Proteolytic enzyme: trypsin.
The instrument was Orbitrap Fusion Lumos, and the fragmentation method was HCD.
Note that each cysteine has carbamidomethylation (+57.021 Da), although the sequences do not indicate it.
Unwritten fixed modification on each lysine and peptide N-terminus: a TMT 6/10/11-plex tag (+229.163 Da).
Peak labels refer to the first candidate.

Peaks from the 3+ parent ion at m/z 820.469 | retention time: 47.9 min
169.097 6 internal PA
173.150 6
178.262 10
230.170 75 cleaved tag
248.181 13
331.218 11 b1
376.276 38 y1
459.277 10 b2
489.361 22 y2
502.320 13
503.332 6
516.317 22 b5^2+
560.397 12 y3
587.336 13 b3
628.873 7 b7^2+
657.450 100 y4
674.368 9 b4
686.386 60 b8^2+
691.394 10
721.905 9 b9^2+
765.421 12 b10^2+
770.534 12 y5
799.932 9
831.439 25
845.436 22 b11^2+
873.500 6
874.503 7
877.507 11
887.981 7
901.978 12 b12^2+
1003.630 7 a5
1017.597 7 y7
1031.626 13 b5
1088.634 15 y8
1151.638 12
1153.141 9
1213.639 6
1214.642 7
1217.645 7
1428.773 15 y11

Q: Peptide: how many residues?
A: The peptide is 16 residues long.

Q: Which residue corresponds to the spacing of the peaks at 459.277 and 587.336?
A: Observed 128.059, residue mass 128.059, matched to glutamine (Q).

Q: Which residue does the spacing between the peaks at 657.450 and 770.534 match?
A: Observed difference: 113.084. Matching residue: leucine or isoleucine (L/I). Residue mass: 113.084.

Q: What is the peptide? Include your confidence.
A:
  TQQSKPQDASCLPALK	very strong

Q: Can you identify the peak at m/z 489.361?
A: m/z 489.361 is labelled y2, which refers to the last 2 residues (LK), charge 1+.

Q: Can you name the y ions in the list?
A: y1, y2, y3, y4, y5, y7, y8 and y11.